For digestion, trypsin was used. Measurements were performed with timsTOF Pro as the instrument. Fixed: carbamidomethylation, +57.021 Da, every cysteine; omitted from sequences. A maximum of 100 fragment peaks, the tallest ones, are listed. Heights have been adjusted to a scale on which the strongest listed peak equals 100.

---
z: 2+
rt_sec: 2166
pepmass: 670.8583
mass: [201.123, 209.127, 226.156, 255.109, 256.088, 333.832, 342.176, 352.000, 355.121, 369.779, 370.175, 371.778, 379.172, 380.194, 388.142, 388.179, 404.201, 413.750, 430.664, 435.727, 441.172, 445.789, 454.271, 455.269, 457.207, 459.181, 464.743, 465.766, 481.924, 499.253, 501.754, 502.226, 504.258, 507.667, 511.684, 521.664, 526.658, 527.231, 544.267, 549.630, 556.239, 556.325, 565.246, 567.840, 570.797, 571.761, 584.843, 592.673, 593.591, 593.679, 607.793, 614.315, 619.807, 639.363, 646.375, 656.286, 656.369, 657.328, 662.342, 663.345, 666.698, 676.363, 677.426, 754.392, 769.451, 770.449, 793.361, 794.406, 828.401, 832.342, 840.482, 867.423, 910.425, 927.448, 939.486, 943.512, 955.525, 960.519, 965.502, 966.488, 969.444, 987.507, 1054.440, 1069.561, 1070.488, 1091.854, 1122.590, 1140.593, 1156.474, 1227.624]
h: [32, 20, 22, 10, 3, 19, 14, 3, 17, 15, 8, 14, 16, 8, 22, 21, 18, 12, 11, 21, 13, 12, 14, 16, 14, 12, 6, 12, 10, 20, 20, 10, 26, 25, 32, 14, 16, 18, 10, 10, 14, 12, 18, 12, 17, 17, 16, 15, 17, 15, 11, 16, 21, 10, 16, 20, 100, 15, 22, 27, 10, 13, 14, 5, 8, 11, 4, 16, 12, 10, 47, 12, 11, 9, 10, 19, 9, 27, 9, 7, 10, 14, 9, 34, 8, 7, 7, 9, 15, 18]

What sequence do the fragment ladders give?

Neutral precursor mass: 1339.702 Da, from m/z 670.8583 at charge 2+.

y ions: C-terminus first, starting mass water plus a proton (19.018):
y? 454.271: +435.253 = residues left unassigned
y? 656.369: +202.098 = perhaps T + T
y? 769.451: +113.082 = L/I
y? 840.482: +71.031 = A
y? 955.525: +115.043 = D
y? 1069.561: +114.036 = N
y? 1140.593: +71.032 = A
y? 1227.624: +87.031 = S
From the last y ion to the whole peptide (MH+): 113.09 = L/I

Putting the steps together: LSANDAL[gap 202.098][gap 435.253]. This is not a full sequence. L = Leu or Ile.

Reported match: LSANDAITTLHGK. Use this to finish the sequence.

The gap of 202.098 is TT, calculated 202.095.
The gap of 435.253 is LHGK, calculated 435.259.
The peptide's calculated mass is 1339.710 Da.

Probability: 0.99
Matched peaks: 201.123 b2; 388.142 internal-SAND; 454.271 y4; 570.797 y11(2+); 614.315 y12(2+); 656.369 y6; 662.342 p-17(2+); 769.451 y7; 840.482 y8; 955.525 y9; 1069.561 y10; 1122.590 y11-18; 1140.593 y11; 1227.624 y12